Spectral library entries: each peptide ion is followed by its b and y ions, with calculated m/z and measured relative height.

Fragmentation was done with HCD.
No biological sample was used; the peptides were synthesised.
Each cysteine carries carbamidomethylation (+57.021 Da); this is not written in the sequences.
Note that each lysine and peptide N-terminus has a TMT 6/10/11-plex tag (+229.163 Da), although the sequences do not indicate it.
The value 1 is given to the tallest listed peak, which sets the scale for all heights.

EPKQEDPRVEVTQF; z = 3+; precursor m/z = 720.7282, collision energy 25
- 166.0863,0.010 y1
- 359.2128,0.030 b1
- 535.8160,0.010 b5(2+)
- 593.3294,1.000 b6(2+)
- 901.4859,0.030 y13(2+)
- 934.0199,0.020 b12(2+)
- 975.5258,0.350 y8
- 998.0492,0.010 b13(2+)
- 1185.6516,0.010 b6

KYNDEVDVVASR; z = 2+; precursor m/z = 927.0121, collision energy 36
- 175.1190,0.760 y1
- 333.1881,0.070 y3
- 432.2565,0.090 y4
- 531.3250,1.000 y5
- 587.4281,0.230 b1
- 604.3398,0.090 b6(2+)
- 646.3519,0.070 y6
- 661.8533,0.960 b7(2+)
- 711.3875,0.310 b8(2+)
- 745.4203,0.140 y7
- 760.9217,0.210 b9(2+)
- 796.4402,0.150 b10(2+)
- 839.9562,0.080 b11(2+)
- 864.5344,0.080 b3
- 874.4629,0.490 y8
- 979.5613,0.410 b4
- 1103.5327,0.090 y10
- 1108.6039,0.090 b5
- 1266.5961,0.190 y11
- 1322.6992,0.600 b7
- 1421.7677,0.130 b8

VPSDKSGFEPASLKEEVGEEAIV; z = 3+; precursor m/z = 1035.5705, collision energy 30
- 231.1703,0.135 y2
- 329.2386,1.000 b1
- 493.3078,0.054 b5(2+)
- 536.8238,0.081 b6(2+)
- 565.3345,0.054 b7(2+)
- 628.3503,0.297 b4
- 638.8687,0.162 b8(2+)
- 703.3900,0.838 b9(2+)
- 751.9164,0.081 b10(2+)
- 787.4349,0.135 b11(2+)
- 830.9510,0.054 b12(2+)
- 887.4930,0.054 b13(2+)
- 1066.1219,0.081 b14(2+)
- 1195.1646,0.135 b16(2+)
- 1239.1807,0.216 y19(2+)
- 1244.6987,0.081 b17(2+)
- 1331.7256,0.054 y10
- 1337.7308,0.054 b19(2+)
- 1388.7365,0.486 y22(2+)
- 1402.2521,0.054 b20(2+)
- 1405.7727,0.054 b9
- 1437.7706,0.108 b21(2+)
- 1699.9315,0.081 y14

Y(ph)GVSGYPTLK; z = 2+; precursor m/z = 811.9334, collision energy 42
- 376.2757,0.860 y1
- 473.1999,0.380 b1
- 489.3598,0.330 y2
- 530.2213,0.430 b2
- 590.4075,0.110 y3
- 629.2897,0.330 b3
- 687.4603,1.000 y4
- 716.3218,0.160 b4
- 773.3433,0.350 b5
- 850.5236,0.080 y5
- 907.5450,0.090 y6
- 936.4066,0.410 b6
- 994.5771,0.130 y7
- 1093.6455,0.020 y8
- 1134.5070,0.030 b8
- 1150.6670,0.050 y9
- 1247.5911,0.020 b9

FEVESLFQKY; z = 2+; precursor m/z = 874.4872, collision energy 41
- 377.2386,0.370 b1
- 506.2812,1.000 b2
- 539.3391,0.330 y2
- 605.3496,0.340 b3
- 667.3976,0.210 y3
- 734.3922,0.540 b4
- 783.9503,0.040 b9(2+)
- 814.4661,0.250 y4
- 821.4243,0.600 b5
- 927.5501,0.070 y5
- 934.5083,0.290 b6
- 1014.5822,0.120 y6
- 1081.5768,0.170 b7
- 1143.6248,0.090 y7
- 1209.6353,0.100 b8
- 1242.6931,0.060 y8
- 1371.7357,0.040 y9

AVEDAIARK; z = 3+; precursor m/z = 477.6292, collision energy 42
- 266.6920,0.020 y2(2+)
- 301.2073,0.310 b1
- 302.2106,0.060 y3(2+)
- 358.7527,0.020 y4(2+)
- 376.2757,0.640 y1
- 394.2712,0.720 y5(2+)
- 400.2757,0.250 b2
- 451.7847,0.120 y6(2+)
- 516.3060,0.050 y7(2+)
- 528.3060,0.050 b8(2+)
- 529.3184,0.200 b3
- 532.3768,0.020 y2
- 565.8402,0.100 y8(2+)
- 603.4139,0.030 y3
- 644.3453,1.000 b4
- 715.3824,0.410 b5
- 787.5352,0.020 y5
- 828.4664,0.060 b6
- 899.5035,0.040 b7
- 902.5621,0.010 y6
- 1031.6046,0.030 y7

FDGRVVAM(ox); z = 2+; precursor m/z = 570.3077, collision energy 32
- 166.0532,0.523 y1
- 237.0903,0.407 y2
- 336.1588,0.058 y3
- 353.1977,0.337 b4(2+)
- 377.2386,0.186 b1
- 402.7319,0.128 b5(2+)
- 452.2661,0.477 b6(2+)
- 487.7847,0.896 b7(2+)
- 492.2656,1.000 b2
- 549.2870,0.221 b3
- 648.3497,0.500 y6
- 763.3767,0.140 y7
- 903.5250,0.081 b6
- 974.5621,0.070 b7

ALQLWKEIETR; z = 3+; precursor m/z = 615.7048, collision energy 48
- 175.1190,0.550 y1
- 276.1666,1.000 y2
- 301.2073,0.640 b1
- 405.2092,0.070 y3
- 414.2914,0.490 b2
- 502.8005,0.020 y6(2+)
- 518.2933,0.190 y4
- 542.3500,0.670 b3
- 595.8402,0.020 y7(2+)
- 599.8893,0.120 b6(2+)
- 647.3359,0.070 y5
- 655.4340,0.290 b4
- 664.4105,0.140 b7(2+)
- 716.4115,0.020 y9(2+)
- 720.9526,0.020 b8(2+)
- 772.9536,0.020 y10(2+)
- 785.4739,0.050 b9(2+)
- 835.9977,0.020 b10(2+)
- 841.5134,0.090 b5
- 1004.5938,0.020 y6
- 1190.6731,0.040 y7
- 1431.8157,0.010 y9

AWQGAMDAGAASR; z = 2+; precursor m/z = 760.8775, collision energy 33
- 175.1190,0.310 y1
- 301.2073,0.430 b1
- 487.2866,0.260 b2
- 532.2838,1.000 y6
- 615.3452,0.240 b3
- 647.3107,0.050 y7
- 672.3667,0.090 b4
- 743.4038,0.230 b5
- 778.3512,0.060 y8
- 849.3883,0.040 y9
- 874.4443,0.110 b6
- 906.4098,0.320 y10
- 989.4712,0.650 b7
- 1034.4684,0.210 y11
- 1060.5083,0.050 b8
- 1117.5298,0.060 b9
- 1220.5477,0.340 y12
- 1259.6040,0.040 b11
- 1346.6361,0.110 b12

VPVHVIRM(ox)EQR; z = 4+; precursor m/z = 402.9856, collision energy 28
- 175.1190,0.060 y1
- 303.1775,0.200 y2
- 329.2386,1.000 b1
- 331.7130,0.570 b4(2+)
- 344.2289,0.030 b7(3+)
- 362.1942,0.560 y8(3+)
- 368.1819,0.020 y5(2+)
- 381.2472,0.100 b5(2+)
- 424.7240,0.250 y6(2+)
- 426.2914,0.060 b2
- 427.5679,0.040 y10(3+)
- 432.2201,0.020 y3
- 436.2549,0.030 b9(3+)
- 437.7892,0.020 b6(2+)
- 474.2582,0.540 y7(2+)
- 525.3598,0.550 b3
- 542.7877,0.290 y8(2+)
- 592.3218,0.010 y9(2+)
- 640.8483,0.020 y10(2+)
- 662.4187,0.010 b4

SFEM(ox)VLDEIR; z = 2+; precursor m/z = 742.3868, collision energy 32
- 175.1190,0.430 y1
- 288.2030,1.000 y2
- 317.2022,0.200 b1
- 417.2456,0.730 y3
- 464.2707,0.110 b2
- 532.2725,0.050 y4
- 593.3132,0.260 b3
- 645.3566,0.070 y5
- 740.3486,0.120 b4
- 744.4250,0.080 y6
- 839.4171,0.120 b5
- 891.4604,0.030 y7
- 952.5011,0.070 b6
- 1020.5031,0.020 y8
- 1067.5281,0.180 b7
- 1167.5714,0.030 y9
- 1196.5707,0.170 b8
- 1309.6547,0.040 b9